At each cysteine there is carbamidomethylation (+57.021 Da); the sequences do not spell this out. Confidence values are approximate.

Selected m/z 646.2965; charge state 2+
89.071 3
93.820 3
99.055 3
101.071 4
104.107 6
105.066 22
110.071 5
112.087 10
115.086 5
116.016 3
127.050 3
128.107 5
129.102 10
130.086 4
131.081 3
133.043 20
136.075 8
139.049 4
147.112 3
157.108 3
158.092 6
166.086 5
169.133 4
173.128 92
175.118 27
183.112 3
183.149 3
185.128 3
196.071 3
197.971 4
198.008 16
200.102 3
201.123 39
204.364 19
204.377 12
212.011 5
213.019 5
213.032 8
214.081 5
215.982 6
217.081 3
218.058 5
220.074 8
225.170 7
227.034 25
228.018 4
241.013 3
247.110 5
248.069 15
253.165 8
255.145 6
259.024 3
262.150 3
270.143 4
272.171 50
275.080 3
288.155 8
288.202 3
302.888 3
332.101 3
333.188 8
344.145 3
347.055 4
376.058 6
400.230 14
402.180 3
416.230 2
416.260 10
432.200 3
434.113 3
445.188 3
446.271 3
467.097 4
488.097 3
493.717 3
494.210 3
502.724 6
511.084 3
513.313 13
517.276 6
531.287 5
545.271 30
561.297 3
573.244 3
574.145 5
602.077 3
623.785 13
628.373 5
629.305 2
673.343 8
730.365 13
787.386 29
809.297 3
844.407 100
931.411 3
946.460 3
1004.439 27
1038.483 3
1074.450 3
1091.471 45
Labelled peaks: 101.071 [imm. Q]; 112.087 [imm. R-NH3]; 133.043 [imm. C(cam)]; 157.108 [y1-H2O]; 158.092 [y1-NH3]; 173.128 [a2]; 175.118 [y1]; 183.112 [b2-H2O]; 201.123 [b2]; 218.058 [internal CG]; 220.074 [internal SC-CO]; 248.069 [internal SC]; 255.145 [y2-NH3]; 270.143 [b3-H2O]; 272.171 [y2]; 275.080 [internal CGG]; 288.155 [b3]; 332.101 [internal CGGG]; 400.230 [y3]; 402.180 [internal CLQ]; 494.210 [y9-NH3^2]; 502.724 [y9^2]; 513.313 [y4]; 673.343 [y5]; 730.365 [y6]; 787.386 [y7]; 844.407 [y8]; 1004.439 [y9]; 1074.450 [y10-NH3]; 1091.471 [y10]
Best hit: SLSCGGGCLQPR (confidence 99%)
PTMs: only the fixed ones
Formula: C50H86N18O18S2
Theoretical neutral mass: 1290.5809 Da
Intensity explained: 59%
Bond coverage: 10 of 11
Observed mass: 1290.578 Da
Peptide ends: one end was not made by the enzyme
Order not fixed by the main ion series: S1-L2

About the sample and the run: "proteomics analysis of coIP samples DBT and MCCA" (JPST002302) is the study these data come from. Species of origin: Mus musculus. The sample: treatment: anti-MCCA antibody pull-down. Protein digestion was performed with trypsin. Recorded with HCD fragmentation (instrument: Q Exactive).